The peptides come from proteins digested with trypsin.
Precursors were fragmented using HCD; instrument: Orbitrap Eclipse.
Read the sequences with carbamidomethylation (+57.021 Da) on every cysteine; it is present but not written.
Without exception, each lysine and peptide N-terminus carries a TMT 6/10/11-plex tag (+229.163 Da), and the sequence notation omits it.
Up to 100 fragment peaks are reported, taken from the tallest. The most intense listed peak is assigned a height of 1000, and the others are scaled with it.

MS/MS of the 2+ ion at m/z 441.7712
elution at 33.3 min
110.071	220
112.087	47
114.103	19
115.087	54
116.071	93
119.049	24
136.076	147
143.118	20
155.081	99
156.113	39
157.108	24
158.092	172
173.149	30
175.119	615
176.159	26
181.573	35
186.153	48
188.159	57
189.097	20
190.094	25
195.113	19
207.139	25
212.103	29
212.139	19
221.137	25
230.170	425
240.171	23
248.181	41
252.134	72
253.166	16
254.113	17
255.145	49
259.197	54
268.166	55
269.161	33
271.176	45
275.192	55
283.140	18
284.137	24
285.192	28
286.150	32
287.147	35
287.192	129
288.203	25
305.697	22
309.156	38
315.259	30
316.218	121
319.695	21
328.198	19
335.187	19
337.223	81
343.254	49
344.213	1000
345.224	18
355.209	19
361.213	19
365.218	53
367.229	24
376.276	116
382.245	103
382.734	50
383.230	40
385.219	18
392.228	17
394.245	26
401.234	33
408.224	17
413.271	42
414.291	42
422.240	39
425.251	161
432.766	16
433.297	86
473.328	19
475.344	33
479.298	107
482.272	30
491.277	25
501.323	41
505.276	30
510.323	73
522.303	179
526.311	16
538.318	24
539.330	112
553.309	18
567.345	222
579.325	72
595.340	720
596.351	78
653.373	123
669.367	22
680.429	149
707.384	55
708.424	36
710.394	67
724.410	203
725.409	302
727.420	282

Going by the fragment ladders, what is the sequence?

Precursor m/z 441.7712 at 2+ works out to 881.528 Da neutral mass.

y-ion series, C-terminus onward, starting at 19.018 (water plus a proton):
y1 175.119: +156.101 = R
y2 288.203: +113.084 = L/I
y3 345.224: +57.021 = G
y5 539.330: +194.106 = tentatively P + P
y6 596.351: +57.021 = G
From the last y ion up to MH+: 286.18 = G with the terminal +229.16

b ions: N-terminus first, starting mass one proton (1.007):
b1 287.192: +286.185 = G with the terminal +229.16
b2 344.213: +57.021 = G
b4 538.318: +194.105 = tentatively P + P
b5 595.340: +57.022 = G
b6 708.424: +113.084 = L/I
From: last b ion; to: whole peptide (MH+ - H2O); difference: 156.10 = R

So far the sequence reads GG[gap 194.105]GLR, with masses in place of the unread parts. L is written for L/I.

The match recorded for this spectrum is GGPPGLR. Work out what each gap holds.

PP accounts for the 194.105 gap (calc. 194.106).
Total: 881.529 Da calculated, 881.528 Da from the precursor.

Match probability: 85%
Assigned peaks: y1 175.119; y2 288.203; y3 345.224; y5 539.330; y6 596.351; b1 287.192; b2 344.213; b4 538.318; b5 595.340; b6 708.424; y1-H2O 157.108; y1-NH3 158.092; y2-NH3 271.176; y3-NH3 328.198; y4-NH3 425.251; y5-NH3 522.303; y6-NH3 579.325; a1 259.197; a2 316.218; a3 413.271; a4 510.323; a5 567.345; a6 680.429; precursor-H2O 2+ 432.766; int GP 155.081; int PP 195.113; int GPP 252.134; int PGL 268.166; int GPPG 309.156; int PPGL 365.218; imm(R-NH3) 112.087; cleaved tag 230.170